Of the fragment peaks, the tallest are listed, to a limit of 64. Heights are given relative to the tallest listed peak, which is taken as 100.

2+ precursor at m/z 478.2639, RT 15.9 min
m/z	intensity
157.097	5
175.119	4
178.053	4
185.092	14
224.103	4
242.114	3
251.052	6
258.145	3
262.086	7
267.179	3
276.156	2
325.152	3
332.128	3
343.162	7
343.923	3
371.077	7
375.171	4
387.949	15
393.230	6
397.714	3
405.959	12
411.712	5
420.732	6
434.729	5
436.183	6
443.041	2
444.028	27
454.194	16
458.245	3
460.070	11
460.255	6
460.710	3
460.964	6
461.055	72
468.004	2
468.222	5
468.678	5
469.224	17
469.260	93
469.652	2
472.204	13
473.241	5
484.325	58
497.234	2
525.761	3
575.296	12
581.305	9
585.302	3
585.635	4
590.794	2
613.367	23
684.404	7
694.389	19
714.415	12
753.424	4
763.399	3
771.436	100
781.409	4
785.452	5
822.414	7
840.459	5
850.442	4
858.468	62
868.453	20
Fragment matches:
y1	175.119
y4	484.325
y5	613.367
y6	714.415
y7	771.436
y8	858.468
b2	185.092
b3	242.114
b4	343.162
b5	472.204
b8	781.409
y7-18	753.424
y8-18	840.459
y8-18^2	420.732
b3-18	224.103
b4-18	325.152
b5-18	454.194
b8-18	763.399
a2	157.097
p-18^2	469.260
Likeliest peptide: PSGTEPLVR 99%
Modifications: none
Error: -0.2 ppm
Matched intensity: 55%
Bond coverage: 6 of 8
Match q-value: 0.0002
Protein match: Phosphoglucosamine mutase (glmM, P65704)
Protein's organism: Staphylococcus aureus
Residues whose order the peaks leave open: P6-V8

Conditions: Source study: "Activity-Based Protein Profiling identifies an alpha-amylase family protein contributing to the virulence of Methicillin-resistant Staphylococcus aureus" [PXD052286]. The specimen is from Staphylococcus aureus. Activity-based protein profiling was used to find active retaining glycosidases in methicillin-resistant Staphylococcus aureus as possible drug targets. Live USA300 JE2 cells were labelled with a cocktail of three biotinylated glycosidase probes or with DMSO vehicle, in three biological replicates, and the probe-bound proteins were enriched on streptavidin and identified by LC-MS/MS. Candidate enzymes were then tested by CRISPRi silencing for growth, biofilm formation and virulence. The proteins underwent trypsin digestion. The instrument was LTQ Orbitrap, and the fragmentation method was CID.